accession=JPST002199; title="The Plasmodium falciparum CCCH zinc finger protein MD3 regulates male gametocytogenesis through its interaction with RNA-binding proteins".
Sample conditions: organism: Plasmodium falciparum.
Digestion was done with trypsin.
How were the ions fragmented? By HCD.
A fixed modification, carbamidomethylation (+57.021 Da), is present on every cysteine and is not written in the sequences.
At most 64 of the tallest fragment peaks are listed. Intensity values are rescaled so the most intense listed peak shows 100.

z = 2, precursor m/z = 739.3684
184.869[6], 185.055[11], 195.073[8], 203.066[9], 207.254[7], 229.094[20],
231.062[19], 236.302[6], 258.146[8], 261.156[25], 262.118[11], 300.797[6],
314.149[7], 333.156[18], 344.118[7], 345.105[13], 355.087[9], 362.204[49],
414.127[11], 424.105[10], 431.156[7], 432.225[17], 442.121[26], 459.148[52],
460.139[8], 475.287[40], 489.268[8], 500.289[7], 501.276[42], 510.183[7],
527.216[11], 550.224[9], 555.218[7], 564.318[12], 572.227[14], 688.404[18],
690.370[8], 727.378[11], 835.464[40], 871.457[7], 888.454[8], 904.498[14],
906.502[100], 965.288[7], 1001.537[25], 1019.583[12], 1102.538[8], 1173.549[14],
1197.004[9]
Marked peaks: 261.156 = y2+, 362.204 = y3+, 475.287 = y4+, 688.404 = y6+, 835.464 = y7+, 906.502 = y8+, 1019.583 = y9+, 231.062 = b2+, 345.105 = b3+, 459.148 = b4+, 572.227 = b5+, 442.121 = b4-NH3+, 203.066 = a2+, 431.156 = a4+, 229.094 = internal NN, 262.118 = internal FN, 333.156 = internal AFN, 344.118 = internal DNN, 432.225 = internal AFNV
Likeliest peptide: DDNNIAFNVLTNK
Probability: 99%
Theoretical neutral mass: 1476.7209 Da; Precursor mass error: +0.9 ppm; Explained intensity: 62%; Bonds covered: 9 of 12; Measured neutral mass: 1476.722 Da